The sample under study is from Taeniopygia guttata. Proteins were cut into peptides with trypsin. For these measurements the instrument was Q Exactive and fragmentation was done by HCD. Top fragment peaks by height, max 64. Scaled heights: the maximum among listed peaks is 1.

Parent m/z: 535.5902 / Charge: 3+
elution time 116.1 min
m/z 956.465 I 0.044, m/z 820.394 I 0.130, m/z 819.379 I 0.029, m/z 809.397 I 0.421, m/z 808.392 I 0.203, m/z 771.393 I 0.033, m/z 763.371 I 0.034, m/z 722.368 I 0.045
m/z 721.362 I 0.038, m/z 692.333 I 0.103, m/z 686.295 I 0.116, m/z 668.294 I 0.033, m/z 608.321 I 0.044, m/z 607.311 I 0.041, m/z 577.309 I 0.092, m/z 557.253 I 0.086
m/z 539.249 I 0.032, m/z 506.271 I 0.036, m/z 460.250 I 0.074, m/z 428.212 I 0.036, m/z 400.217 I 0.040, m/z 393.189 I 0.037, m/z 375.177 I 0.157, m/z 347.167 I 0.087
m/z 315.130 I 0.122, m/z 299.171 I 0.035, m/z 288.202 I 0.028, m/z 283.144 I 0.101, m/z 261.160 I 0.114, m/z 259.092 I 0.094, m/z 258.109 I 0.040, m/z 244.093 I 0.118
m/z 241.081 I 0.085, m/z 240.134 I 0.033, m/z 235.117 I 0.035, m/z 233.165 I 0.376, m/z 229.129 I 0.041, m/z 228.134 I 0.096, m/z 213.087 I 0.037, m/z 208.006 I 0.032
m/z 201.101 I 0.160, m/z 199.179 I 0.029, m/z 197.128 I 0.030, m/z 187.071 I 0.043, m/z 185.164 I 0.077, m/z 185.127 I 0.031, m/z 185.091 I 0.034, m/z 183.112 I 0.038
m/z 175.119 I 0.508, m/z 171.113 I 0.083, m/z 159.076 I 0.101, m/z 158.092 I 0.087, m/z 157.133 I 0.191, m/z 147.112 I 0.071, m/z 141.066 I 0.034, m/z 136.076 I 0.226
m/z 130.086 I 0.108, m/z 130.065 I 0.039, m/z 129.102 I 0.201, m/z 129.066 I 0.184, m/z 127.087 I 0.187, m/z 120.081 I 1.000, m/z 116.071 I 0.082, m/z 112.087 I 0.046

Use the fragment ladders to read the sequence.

The precursor appears at m/z 535.5902 with charge 3+; its neutral mass is 1603.749 Da.

y series read C-terminus first; origin at water plus a proton (19.018):
y1 175.119: +156.101 = R
y(n) 393.189: +218.070 = perhaps A + M(+15.99), or M + S (order unknown)
y(n) 506.271: +113.082 = L/I
y(n) 577.309: +71.038 = A
y(n) 692.333: +115.024 = D
y(n) 763.371: +71.038 = A
y(n) 820.394: +57.023 = G
The whole peptide (MH+) lies 784.36 above the last y ion, matching an unread stretch

b series, read from the N-terminus, starting from a proton (1.007):
b2 171.113: +170.106 = perhaps A + V, or G + L/I (order unknown)
b3 228.134: +57.021 = G
b4 299.171: +71.037 = A
b5 428.212: +129.041 = E
b6 557.253: +129.041 = E
b7 686.295: +129.042 = E

From b 686.295, y 820.394 and the neutral mass: 99.07 = V

So far the sequence reads [170.106]GAEEEVGADAL[218.070]R, with masses in place of the unread parts. Any L could be I.

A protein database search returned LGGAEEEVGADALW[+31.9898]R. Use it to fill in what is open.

LG weighs 170.106, for the gap of 170.106.
W[+31.9898] weighs 218.069, for the gap of 218.070.
Whole peptide: calculated 1603.748 Da, measured 1603.749.

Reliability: 90%
Fragment ions:
112.09: R-NH3 immonium
158.09: y1-NH3
171.11: b2
175.12: y1
228.13: b3
244.09: int(GAD)
258.11: int(GAE)
299.17: b4
315.13: int(GGAE)
375.18: y2-H2O
393.19: y2
400.22: a5
428.21: b5
506.27: y3
539.25: b6-H2O
557.25: b6
577.31: y4
668.29: b7-H2O
686.30: b7
692.33: y5
763.37: y6
820.39: y7